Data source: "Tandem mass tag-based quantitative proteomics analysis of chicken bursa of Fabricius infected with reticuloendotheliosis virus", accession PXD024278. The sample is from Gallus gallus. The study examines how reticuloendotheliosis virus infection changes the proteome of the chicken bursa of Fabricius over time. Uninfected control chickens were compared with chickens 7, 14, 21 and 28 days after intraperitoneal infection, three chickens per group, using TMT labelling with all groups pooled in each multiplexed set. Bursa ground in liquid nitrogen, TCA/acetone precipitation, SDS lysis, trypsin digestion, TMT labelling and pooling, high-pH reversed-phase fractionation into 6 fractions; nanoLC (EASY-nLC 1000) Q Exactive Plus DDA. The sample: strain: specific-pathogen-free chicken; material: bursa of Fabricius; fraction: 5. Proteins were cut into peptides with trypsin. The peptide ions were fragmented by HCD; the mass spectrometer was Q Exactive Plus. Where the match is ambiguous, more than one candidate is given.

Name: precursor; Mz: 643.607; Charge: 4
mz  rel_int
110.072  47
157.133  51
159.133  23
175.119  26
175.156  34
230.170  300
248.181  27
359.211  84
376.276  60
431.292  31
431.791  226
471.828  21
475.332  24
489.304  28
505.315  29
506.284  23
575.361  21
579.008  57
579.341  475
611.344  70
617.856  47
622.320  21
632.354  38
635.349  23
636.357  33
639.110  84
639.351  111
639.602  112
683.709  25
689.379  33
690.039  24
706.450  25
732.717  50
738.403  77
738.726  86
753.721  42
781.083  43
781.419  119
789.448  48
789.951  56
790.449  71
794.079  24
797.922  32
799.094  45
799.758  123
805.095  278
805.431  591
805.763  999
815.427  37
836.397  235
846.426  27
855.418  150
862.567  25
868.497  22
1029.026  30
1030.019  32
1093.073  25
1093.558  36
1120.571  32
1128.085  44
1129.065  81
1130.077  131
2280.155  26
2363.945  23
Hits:
1) [TMT6plex]-EFQSDGSK[TMT6plex]QEDK[TMT6plex]EK[TMT6plex], very high, 99%
Elemental formula: C100[13C]16H187N23[15N]4O37; Theoretical neutral mass: 2570.3999 Da; Share of listed intensity explained: 37%; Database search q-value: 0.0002
Identified fragments: y9(3+) 579.341; whole tag 230.170; b5 836.397; y3(2+) 431.791; b11(2+) 855.418; prec-17(4+) 13C 639.602; prec-17(4+) 639.351; prec-18(4+) 639.110; b1 359.211; y13(3+) 738.403; y1 376.276; b13(3+) 732.717; y6(2+) 617.856; y12(3+) 689.379; y2 505.315; y4(2+) 489.304; b11-18(2+) 846.426; y3 862.567; b2 506.284; y9(2+) 868.497